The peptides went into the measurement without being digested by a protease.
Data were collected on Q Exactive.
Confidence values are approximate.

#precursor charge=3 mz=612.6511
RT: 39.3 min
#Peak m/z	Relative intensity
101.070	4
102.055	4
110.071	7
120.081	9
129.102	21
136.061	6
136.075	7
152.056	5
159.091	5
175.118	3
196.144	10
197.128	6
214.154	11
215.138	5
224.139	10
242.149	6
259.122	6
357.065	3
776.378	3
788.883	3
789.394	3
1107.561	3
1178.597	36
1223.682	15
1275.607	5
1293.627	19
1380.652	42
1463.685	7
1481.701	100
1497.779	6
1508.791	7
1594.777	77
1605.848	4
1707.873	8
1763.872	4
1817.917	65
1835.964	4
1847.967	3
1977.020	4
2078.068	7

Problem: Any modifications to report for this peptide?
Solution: No reportable modification.

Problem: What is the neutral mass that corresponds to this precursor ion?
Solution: 1834.931 Da [(m/z − 1.00728) × 3].

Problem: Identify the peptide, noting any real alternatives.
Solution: QLITSDASNIRNSNFR - 0.99

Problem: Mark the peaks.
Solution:
175.118: y1
1107.561: y9
1178.597: y10
1293.627: y11
1380.652: y12
1481.701: y13
1594.777: y14
1707.873: y15
242.149: b2
776.378: y6-NH3
1275.607: y11-H2O
1463.685: y13-H2O
224.139: b2-H2O
101.070: a1
214.154: a2
197.128: internal-IT-H2O
215.138: internal-IT
120.081: imm(F)

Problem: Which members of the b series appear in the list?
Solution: b2.

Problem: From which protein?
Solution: Pancreatic triacylglycerol lipase (Pnlip, Q6P8U6), residues 67 to 82; the same sequence is also encoded elsewhere (other genes: 1).